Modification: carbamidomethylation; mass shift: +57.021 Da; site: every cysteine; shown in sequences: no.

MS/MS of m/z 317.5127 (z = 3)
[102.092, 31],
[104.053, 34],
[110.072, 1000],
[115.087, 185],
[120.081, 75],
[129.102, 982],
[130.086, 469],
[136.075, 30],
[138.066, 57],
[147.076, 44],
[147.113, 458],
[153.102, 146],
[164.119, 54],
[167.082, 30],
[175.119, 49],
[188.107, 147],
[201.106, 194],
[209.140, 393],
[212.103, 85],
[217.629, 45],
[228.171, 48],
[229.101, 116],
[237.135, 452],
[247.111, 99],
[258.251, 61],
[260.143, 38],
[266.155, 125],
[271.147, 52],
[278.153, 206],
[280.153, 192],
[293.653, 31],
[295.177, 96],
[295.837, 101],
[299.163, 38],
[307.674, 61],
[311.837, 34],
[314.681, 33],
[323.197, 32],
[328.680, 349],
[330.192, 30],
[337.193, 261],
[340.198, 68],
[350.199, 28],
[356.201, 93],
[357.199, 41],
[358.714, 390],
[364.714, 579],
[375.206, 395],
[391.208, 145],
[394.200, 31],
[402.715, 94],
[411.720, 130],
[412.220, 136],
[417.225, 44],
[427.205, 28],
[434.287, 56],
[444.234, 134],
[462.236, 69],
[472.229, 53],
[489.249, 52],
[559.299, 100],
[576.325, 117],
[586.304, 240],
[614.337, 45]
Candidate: HVKPNPMK (99%)
Modified residues: none
Elemental formula: C42H71N13O10S
Error: -0.5 ppm
Share of listed intensity explained: 66%
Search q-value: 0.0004
Neutral mass: 949.516 Da
Annotated peaks:
  104.053 imm(M)
  110.072 imm(H)
  129.102 y1-H2O
  130.086 y1-NH3
  147.113 y1
  188.107 y3++
  201.106 internal-PM-CO
  209.140 a2
  212.103 internal-PN
  228.171 internal-VK
  229.101 internal-PM
  237.135 b2
  260.143 y2-H2O
  278.153 y2
  280.153 b5-NH3++
  293.653 y5++
  311.837 parent-NH3+++
  328.680 b6-NH3++
  337.193 b6++
  340.198 internal-KPN
  375.206 y3
  394.200 b7-NH3++
  402.715 b7++
  489.249 y4
  559.299 b5-NH3
  576.325 b5
  586.304 y5

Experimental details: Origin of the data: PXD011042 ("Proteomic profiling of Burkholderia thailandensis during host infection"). Organisms in this study: Homo sapiens and Burkholderia thailandensis. The study applies BONCAT labelling (azidonorleucine incorporated through an engineered methionyl-tRNA synthetase, then biotin click chemistry and streptavidin enrichment) to Burkholderia thailandensis. It profiles the bacterial proteome during infection of A549 human lung epithelial cells and compares it with bacterial monoculture in LB. Input lysates and enriched eluates were analysed, with three biological replicates per condition for the quantitative comparison. Conditions of this sample: extract: total lysate (input); fraction: gel band 10. Proteins were cut into peptides with trypsin. MS/MS acquired on Q Exactive.